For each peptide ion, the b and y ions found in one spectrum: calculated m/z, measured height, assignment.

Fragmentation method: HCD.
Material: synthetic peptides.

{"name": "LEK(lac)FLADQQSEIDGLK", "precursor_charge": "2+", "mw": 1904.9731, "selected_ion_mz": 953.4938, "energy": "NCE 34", "mz": [147.1128,243.1339,260.1969,317.2183,432.2453,443.2500,545.3293,590.3184,674.3719,703.4025,761.4039,774.4396,889.4625,889.4666,1017.5211,1017.5251,1132.5481,1203.5852,1316.6692,1463.7377], "intensity": [14.6,14.8,4.3,28.4,25.7,100.0,21.3,16.9,12.1,5.8,27.7,2.9,12.7,12.7,17.9,17.9,40.2,65.5,43.8,31.5], "assignment": ["y1","b2","y2","y3","y4","b3","y5","b4","y6","b5","y7","b6","y8","b7","y9","b8","y10","y11","y12","y13"]}

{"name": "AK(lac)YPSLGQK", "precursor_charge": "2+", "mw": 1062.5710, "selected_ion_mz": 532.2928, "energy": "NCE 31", "mz": [147.1128,272.1605,275.1714,315.1845,332.1928,396.7162,435.2238,445.2769,496.7742,619.3086,629.3617,792.4250,992.5411], "intensity": [19.4,100.0,4.1,5.2,11.8,2.1,12.8,7.0,2.3,0.6,75.2,67.3,1.1], "assignment": ["y1","b2","y2","y6++","y3","y7++","b3","y4","y8++","b5","y6","y7","y8"]}

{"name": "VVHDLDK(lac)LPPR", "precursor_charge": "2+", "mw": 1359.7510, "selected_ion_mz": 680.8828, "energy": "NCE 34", "mz": [175.1190,272.1717,336.2030,369.2245,451.2299,482.3085,581.8144,682.4246,797.4516,910.5356,1025.5626,1162.6215], "intensity": [100.0,49.5,13.6,47.8,9.5,11.6,63.0,22.7,21.6,37.3,65.3,24.4], "assignment": ["y1","y2","b3","y3","b4","y4","y9++","y5","y6","y7","y8","y9"]}

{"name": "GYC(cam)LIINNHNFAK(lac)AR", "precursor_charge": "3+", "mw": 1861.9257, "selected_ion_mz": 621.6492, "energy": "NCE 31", "mz": [175.1190,221.0921,246.1561,332.6925,458.2434,515.2649,517.3093,572.2863,600.2849,628.8284,664.3777,685.3704,720.3749,741.9124,778.4206,809.3958,821.9277,915.4796,948.4608,1029.5225,1143.5654,1256.6494], "intensity": [100.0,19.3,8.0,10.3,10.9,6.5,1.0,26.8,2.0,36.8,22.7,25.7,2.0,29.5,23.8,4.6,43.9,9.2,1.4,8.5,18.9,6.2], "assignment": ["y1","b2","y2","y5++","y7++","y8++","y4","y9++","b10++","y10++","y5","y11++","b6","y12++","y6","b13++","y13++","y7","b8","y8","y9","y10"]}

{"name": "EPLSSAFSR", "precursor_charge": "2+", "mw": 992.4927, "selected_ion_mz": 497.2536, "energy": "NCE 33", "mz": [175.1190,227.1026,262.1510,284.1479,409.2194,432.7323,480.2565,567.2885,654.3206,767.4046,864.4574], "intensity": [15.2,2.4,11.1,0.4,20.7,3.9,34.3,66.1,100.0,41.9,1.7], "assignment": ["y1","b2","y2","y5++","y3","y8++","y4","y5","y6","y7","y8"]}

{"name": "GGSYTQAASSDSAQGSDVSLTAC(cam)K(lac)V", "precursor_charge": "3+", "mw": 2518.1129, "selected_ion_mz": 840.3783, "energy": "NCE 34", "mz": [239.6201,318.2024,594.2518,665.2889,736.3260,823.3581], "intensity": [14.4,100.0,22.0,26.0,26.1,18.4], "assignment": ["y3++","y2","b6","b7","b8","b9"]}

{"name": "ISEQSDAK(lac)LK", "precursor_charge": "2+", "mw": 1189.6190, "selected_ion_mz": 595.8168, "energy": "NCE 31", "mz": [147.1128,201.1234,260.1969,330.1660,367.2082,431.2375,458.2245,460.3130,495.7588,522.7640,531.3501,545.2566,646.3770,660.2835,731.3206,733.4091,861.4677,931.4367,990.5102,1044.5208,1077.5422], "intensity": [54.9,76.9,50.4,14.0,5.3,3.1,10.6,41.2,1.8,1.1,62.9,0.3,27.7,3.8,4.4,100.0,38.9,2.9,19.0,2.1,36.4], "assignment": ["y1","b2","y2","b3","y6++","y7++","b4","y3","y8++","b9++","y4","b5","y5","b6","b7","y6","y7","b8","y8","b9","y9"]}